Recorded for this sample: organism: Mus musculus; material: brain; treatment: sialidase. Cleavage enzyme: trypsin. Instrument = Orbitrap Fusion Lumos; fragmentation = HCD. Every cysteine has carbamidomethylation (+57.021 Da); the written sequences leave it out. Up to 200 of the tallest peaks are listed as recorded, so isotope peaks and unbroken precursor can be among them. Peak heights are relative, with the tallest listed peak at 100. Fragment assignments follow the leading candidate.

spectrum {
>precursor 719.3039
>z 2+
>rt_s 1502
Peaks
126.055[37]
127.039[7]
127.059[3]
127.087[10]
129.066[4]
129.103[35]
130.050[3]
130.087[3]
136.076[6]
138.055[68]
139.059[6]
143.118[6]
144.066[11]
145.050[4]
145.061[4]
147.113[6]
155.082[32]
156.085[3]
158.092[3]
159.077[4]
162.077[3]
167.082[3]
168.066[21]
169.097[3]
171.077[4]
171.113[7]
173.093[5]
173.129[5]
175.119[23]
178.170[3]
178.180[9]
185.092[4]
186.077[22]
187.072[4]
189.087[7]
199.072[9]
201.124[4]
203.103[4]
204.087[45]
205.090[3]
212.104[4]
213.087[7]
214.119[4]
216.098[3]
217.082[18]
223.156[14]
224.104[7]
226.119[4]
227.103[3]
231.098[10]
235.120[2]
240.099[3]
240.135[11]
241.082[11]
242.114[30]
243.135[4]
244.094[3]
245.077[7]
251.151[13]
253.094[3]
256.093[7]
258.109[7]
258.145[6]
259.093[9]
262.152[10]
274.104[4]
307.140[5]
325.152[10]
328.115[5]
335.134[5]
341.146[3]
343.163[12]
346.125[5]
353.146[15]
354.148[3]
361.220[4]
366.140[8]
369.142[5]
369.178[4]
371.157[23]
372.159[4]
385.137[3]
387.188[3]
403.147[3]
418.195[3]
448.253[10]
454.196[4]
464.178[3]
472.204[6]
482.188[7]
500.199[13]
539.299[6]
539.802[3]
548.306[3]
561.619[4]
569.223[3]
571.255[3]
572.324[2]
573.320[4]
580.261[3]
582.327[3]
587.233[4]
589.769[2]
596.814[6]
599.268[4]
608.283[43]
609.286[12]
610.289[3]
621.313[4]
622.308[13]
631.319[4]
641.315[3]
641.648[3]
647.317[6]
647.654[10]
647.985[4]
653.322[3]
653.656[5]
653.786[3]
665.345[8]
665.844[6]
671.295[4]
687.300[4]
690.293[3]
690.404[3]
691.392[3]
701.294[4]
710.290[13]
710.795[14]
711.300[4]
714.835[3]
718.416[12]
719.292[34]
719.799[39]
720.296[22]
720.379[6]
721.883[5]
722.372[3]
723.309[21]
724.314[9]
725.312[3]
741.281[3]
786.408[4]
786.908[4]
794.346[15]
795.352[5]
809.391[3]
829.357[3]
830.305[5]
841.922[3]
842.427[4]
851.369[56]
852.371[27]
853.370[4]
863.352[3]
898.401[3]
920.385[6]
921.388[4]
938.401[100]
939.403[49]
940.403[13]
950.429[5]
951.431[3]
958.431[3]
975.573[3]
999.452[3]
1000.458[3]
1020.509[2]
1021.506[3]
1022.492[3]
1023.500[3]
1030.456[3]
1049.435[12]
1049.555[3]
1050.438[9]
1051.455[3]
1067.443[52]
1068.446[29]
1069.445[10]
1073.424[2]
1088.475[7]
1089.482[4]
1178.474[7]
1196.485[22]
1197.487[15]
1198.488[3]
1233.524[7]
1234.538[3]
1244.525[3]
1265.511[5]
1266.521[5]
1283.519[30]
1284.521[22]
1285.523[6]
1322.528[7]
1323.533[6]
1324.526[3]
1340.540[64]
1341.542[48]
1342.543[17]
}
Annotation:
175.119 y1+
262.152 y2+
361.220 y3+
448.253 y4+
608.283 y5+
723.309 y6+
794.346 y7+
851.369 y8+
938.401 y9+
1067.443 y10+
1196.485 y11+
1283.519 y12+
1340.540 y13+
155.082 b2+
242.114 b3+
371.157 b4+
500.199 b5+
587.233 b6+
158.092 y1-NH3+
920.385 y9-H2O+
1049.435 y10-H2O+
1178.474 y11-H2O+
1265.511 y12-H2O+
1322.528 y13-H2O+
224.104 b3-H2O+
353.146 b4-H2O+
482.188 b5-H2O+
569.223 b6-H2O+
127.087 a2+
214.119 a3+
343.163 a4+
472.204 a5+
710.290 prec-H2O++
129.066 int. GA
145.061 int. GS
159.077 int. AD-CO
187.072 int. AD
189.087 int. SE-CO
199.072 int. SE-H2O
216.098 int. SGA
217.082 int. SE
231.098 int. EE-CO
241.082 int. EE-H2O
244.094 int. GAD
256.093 int. GSE-H2O
259.093 int. EE
274.104 int. GSE
328.115 int. SEE-H2O
346.125 int. SEE
403.147 int. GSEE
156.085 b2+ isotope
354.148 b4-H2O+ isotope
372.159 b4+ isotope
609.286 y5+ isotope
610.289 y5+ 2nd isotope
710.795 prec-H2O++ isotope
711.300 prec-H2O++ 2nd isotope
724.314 y6+ isotope
725.312 y6+ 2nd isotope
795.352 y7+ isotope
852.371 y8+ isotope
853.370 y8+ 2nd isotope
921.388 y9-H2O+ isotope
939.403 y9+ isotope
940.403 y9+ 2nd isotope
1050.438 y10-H2O+ isotope
1068.446 y10+ isotope
1069.445 y10+ 2nd isotope
1197.487 y11+ isotope
1198.488 y11+ 2nd isotope
1266.521 y12-H2O+ isotope
1284.521 y12+ isotope
1285.523 y12+ 2nd isotope
1323.533 y13-H2O+ isotope
1324.526 y13-H2O+ 2nd isotope
1341.542 y13+ isotope
1342.543 y13+ 2nd isotope
Putative IDs:
#1 PGSEESGADCSVSR [confident, 99%]
Monoisotopic mass: 1436.5838 Da; Precursor error: +6.6 ppm; Bonds covered: 13 of 13; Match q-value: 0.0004; Source protein: MAP6 domain-containing protein 1 (Map6d1, Q14BB9); Location: 36-49; Protein's organism: Mus musculus; Observed mass: 1436.593 Da; Peptide ends: one end was not made by the enzyme; Order not shown by the fragments: none